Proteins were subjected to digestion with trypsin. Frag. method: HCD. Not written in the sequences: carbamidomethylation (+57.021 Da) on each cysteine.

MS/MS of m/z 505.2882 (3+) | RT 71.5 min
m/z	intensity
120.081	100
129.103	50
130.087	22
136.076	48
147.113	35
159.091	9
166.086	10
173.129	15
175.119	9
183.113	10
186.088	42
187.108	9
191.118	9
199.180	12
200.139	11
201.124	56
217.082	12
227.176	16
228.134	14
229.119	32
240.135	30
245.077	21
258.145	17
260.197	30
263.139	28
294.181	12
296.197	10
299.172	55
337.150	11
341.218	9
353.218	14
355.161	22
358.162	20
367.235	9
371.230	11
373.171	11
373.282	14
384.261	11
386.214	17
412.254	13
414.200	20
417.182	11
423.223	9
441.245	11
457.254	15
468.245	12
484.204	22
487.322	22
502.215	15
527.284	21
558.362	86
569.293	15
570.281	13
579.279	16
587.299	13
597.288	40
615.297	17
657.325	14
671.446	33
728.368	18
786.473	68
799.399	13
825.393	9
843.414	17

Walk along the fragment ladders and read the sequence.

Precursor: m/z 505.2882; charge: 3+; neutral mass: 1512.843 Da.

y series | from C-terminus | start H2O + H+ (19.018):
y1 147.113: +128.095 = K
y2 260.197: +113.084 = L/I
y3 373.282: +113.085 = L/I
y4 487.322: +114.040 = N
y5 558.362: +71.040 = A
y6 671.446: +113.084 = L/I
y7 786.473: +115.027 = D
Mass difference, last y ion to MH+: 727.38 = residues left unassigned

b series | from N-terminus | start H+ (1.007):
b2 258.145: +257.138 = a gap that may be E + K, or R + T (this step gives no order)
b3 373.171: +115.026 = D
b4 502.215: +129.044 = E
b5 615.297: +113.082 = L/I
b7 843.414: +228.117 = a gap that may be D + L/I, or E + V (this step gives no order)

Between the cleavages of b 615.297 and y 786.473, by the precursor mass: 113.09 = L/I

Together the steps give [257.138 Da]DELLDLANLLK, with each open stretch written as its mass. Each L may be isoleucine.

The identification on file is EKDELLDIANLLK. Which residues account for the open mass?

EK accounts for the 257.138 gap (calc. 257.138).
Total: 1512.840 Da calculated, 1512.843 Da from the precursor.

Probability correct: 0.99
Peak annotations: y1-H2O = 129.10, y1-NH3 = 130.09, y1 = 147.11, b2-H2O = 240.14, b2 = 258.15, y2 = 260.20, IAN internal = 299.17, NLL internal = 341.22, b3-H2O = 355.16, DEL internal = 358.16, b3 = 373.17, y3 = 373.28, IANL internal = 412.25, DIAN internal = 414.20, b4-H2O = 484.20, y4 = 487.32, b4 = 502.22, y5 = 558.36, b5-H2O = 597.29, b5 = 615.30, y6 = 671.45, y7 = 786.47, b7-H2O = 825.39, b7 = 843.41